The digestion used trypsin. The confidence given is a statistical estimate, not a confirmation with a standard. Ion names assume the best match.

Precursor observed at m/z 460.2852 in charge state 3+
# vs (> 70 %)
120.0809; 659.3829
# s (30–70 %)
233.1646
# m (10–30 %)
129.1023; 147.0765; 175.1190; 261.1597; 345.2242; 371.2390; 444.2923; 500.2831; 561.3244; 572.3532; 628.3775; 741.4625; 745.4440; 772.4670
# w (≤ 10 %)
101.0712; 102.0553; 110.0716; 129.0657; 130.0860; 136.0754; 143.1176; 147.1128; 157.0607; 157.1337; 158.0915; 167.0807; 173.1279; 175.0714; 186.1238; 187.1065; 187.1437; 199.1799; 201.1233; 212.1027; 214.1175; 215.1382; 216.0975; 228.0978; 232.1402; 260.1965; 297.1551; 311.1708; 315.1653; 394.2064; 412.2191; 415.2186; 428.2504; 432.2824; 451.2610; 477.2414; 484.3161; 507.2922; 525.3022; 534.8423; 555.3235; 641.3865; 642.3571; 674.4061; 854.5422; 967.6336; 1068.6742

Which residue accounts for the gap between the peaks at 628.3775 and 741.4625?
The step is 113.0850; leucine or isoleucine (L/I) has residue mass 113.0841 and matches it.

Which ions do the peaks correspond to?
102.0553  Imm-E
158.0915  y1-NH3
175.1190  y1
186.1238  y3++
212.1027  b2
311.1708  b3
371.2390  y3
394.2064  b4-H2O
412.2191  b4
484.3161  y8++
500.2831  y4
507.2922  b5-H2O
525.3022  b5
534.8423  y9++
628.3775  y5
741.4625  y6
854.5422  y7
967.6336  y8
1068.6742  y9

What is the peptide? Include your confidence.
PNVTIILKEPVR
Certainty: 99%

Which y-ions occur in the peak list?
y1, y3, y4, y5, y6, y7, y8 and y9.